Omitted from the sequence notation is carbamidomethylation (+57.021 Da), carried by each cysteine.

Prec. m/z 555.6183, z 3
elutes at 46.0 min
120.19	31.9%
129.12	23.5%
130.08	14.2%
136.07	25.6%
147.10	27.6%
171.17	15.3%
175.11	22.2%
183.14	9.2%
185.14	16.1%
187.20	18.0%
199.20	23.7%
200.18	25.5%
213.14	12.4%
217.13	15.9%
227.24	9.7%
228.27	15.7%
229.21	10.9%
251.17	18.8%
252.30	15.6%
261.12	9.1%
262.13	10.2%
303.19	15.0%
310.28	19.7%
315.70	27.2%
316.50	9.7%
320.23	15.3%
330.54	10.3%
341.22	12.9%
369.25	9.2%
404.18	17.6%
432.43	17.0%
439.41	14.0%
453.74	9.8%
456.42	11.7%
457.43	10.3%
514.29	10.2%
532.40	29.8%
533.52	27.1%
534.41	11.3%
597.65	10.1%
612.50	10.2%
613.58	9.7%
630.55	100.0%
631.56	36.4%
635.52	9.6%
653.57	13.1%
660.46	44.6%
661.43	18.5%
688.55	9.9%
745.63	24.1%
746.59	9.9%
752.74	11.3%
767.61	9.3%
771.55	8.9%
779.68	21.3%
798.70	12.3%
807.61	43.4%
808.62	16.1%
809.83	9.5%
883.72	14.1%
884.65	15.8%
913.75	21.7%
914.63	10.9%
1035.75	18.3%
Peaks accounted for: y4+ = 432.43, y5+ +T = 533.52, y6+ +P = 630.55, y7+ +D = 745.63, b4+ = 532.40, b5+ +Q = 660.46, b6+ +F = 807.61, b8+ +LD = 1035.75, y6-H2O+ = 612.50, Imm-F = 120.19, y5+ M+1 = 534.41, y6+ M+1 = 631.56, b5+ M+1 = 661.43, y7+ M+1 = 746.59, b6+ M+1 = 808.62
Rank 1: YRPDQFLDPTSGLR - 99%
Modified residues: none
Calculated mass: 1663.8318 Da
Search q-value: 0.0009
Measured neutral mass: 1663.833 Da

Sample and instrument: The sample under study is from Sus scrofa domesticus. Proteomics of seminal plasma extracellular vesicles from boars with extremely high or low sperm motility, to find protein biomarkers related to sperm motility. Twelve boars were studied, six per motility group. Experimental condition: strain: Yorkshire; material: seminal plasma extracellular vesicles; extract: ultracentrifugation-isolated vesicles, urea lysis, FASP trypsin digest. The sample was digested using trypsin. Instrument: Orbitrap Fusion, HCD. Fragments were measured at unit resolution, so match them within 0.5 m/z.